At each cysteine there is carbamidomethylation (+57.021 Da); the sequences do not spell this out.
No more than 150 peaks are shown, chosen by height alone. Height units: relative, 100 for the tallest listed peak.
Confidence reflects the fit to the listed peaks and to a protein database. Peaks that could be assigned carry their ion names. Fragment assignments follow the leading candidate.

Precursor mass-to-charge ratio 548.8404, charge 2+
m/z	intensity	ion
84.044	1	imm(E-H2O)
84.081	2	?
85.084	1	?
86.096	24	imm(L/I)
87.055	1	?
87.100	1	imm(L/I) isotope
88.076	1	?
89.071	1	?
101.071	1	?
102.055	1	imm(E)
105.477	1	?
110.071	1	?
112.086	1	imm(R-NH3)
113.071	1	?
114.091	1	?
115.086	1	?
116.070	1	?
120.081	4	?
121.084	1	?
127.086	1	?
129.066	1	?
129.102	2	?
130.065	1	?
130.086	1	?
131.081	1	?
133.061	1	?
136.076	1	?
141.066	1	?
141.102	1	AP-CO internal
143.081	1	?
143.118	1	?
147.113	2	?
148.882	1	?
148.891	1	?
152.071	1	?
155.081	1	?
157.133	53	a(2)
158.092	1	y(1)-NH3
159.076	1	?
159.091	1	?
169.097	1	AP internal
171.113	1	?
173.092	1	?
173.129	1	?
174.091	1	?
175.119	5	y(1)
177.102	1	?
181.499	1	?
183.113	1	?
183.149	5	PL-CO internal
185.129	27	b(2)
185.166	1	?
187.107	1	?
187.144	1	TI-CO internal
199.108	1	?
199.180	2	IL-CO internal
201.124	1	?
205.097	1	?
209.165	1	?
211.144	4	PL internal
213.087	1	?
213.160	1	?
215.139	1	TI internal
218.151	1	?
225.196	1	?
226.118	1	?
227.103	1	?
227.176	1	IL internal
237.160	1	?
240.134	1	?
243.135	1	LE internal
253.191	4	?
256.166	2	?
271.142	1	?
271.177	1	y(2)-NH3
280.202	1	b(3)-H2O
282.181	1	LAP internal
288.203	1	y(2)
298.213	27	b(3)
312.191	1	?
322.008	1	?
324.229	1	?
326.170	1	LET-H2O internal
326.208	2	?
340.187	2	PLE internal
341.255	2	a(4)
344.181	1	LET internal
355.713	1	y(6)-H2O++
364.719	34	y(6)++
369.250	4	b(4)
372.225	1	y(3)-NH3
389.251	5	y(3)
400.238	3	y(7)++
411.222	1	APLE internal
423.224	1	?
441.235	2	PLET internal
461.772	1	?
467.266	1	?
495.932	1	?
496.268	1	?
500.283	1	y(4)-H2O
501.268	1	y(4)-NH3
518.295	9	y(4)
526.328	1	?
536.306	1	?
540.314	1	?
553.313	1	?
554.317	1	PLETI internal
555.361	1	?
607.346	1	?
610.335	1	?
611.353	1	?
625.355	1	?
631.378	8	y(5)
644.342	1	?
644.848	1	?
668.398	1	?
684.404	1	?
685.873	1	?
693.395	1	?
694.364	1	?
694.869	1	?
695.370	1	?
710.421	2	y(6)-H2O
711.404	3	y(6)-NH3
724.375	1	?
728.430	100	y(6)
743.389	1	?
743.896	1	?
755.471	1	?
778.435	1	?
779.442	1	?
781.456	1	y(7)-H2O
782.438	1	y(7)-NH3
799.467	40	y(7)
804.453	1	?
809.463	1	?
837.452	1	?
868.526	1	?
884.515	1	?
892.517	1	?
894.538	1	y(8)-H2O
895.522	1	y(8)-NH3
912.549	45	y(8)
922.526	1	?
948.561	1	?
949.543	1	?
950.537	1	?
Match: AILAPLETIR [99%]
Calculated mass: 1095.6652 Da
Mass error: +1.0 ppm
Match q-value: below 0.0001
Measured neutral mass: 1095.666 Da
Order not fixed by the main ion series: A1-I2

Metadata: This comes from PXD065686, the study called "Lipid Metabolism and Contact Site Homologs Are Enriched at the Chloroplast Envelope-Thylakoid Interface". Organism: Lathyrus oleraceus. Experimental condition: material: chloroplast membrane fraction; extract: sucrose gradient membrane fraction, in-gel tryptic digest. Peptides were produced with trypsin as the protease. Acquisition was done on Orbitrap Eclipse.